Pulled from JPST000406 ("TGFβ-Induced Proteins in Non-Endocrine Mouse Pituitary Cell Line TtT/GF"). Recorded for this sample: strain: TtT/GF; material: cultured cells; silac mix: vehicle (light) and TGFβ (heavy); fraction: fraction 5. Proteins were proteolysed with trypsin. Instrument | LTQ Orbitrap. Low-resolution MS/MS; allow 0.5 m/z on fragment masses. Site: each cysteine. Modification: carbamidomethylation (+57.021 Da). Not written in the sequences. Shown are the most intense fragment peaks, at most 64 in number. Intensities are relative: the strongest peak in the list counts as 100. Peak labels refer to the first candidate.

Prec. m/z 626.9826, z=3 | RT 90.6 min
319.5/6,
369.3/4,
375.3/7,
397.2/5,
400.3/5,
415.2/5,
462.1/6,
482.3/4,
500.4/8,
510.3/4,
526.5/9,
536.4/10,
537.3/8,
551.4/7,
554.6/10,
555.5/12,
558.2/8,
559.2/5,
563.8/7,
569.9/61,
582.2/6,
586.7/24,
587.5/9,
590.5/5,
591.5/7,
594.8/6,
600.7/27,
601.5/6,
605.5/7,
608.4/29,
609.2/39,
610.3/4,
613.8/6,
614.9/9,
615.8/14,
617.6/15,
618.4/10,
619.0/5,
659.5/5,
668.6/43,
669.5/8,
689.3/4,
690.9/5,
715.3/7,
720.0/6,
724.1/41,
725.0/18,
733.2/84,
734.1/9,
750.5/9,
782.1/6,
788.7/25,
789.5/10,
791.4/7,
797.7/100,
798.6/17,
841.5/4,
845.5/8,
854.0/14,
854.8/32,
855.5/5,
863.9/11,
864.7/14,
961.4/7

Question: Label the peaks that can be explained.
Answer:
y4	500.4
y6	750.5
y9++	558.2
y10++	586.7
y11++	668.6
y12++	733.2
y13++	797.7
y14++	854.0
y14+++	569.9
b4	415.2
b15++	863.9
y4-H2O	482.3
b4-H2O	397.2
b6-H2O	689.3
b15-H2O++	854.8

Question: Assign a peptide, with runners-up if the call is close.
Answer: GDLEEYGHDLLHTVFK[Label:13C(6)]
Conf.: confident, 99%
Also possible: -